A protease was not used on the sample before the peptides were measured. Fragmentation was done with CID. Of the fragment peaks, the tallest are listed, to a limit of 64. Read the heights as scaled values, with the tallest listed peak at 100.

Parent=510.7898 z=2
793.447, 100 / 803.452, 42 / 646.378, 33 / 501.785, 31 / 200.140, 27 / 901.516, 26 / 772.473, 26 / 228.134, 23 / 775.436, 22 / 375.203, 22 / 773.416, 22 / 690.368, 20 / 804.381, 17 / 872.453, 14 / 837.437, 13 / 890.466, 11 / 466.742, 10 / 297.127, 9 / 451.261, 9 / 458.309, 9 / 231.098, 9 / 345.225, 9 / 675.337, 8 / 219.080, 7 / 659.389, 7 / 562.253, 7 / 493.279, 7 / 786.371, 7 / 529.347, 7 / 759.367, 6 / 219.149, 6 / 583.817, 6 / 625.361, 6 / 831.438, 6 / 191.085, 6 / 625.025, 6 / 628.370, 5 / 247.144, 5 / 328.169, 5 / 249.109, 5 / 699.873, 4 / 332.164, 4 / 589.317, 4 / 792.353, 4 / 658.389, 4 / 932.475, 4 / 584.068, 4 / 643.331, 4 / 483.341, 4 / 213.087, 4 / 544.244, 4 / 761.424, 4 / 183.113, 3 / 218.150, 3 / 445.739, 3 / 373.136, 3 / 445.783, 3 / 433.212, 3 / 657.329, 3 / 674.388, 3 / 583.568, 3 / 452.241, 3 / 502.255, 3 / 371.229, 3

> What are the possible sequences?
* NLFGKVIET, probability 0.99

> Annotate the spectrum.
249.109 (y2) | 646.378 (y6) | 793.447 (y7) | 228.134 (b2) | 375.203 (b3) | 659.389 (b6) | 772.473 (b7) | 901.516 (b8) | 451.261 (b8++) | 231.098 (y2-H2O) | 628.370 (y6-H2O) | 775.436 (y7-H2O) | 200.140 (a2) | 501.785 (parent-H2O++)
Another precursor seems to contribute: VFDEAIRAV (2+), giving 247.144 (b2) | 345.225 (y3) | 458.309 (y4) | 529.347 (y5) | 562.253 (b5) | 658.389 (y6) | 675.337 (b6) | 773.416 (y7) | 831.438 (b7)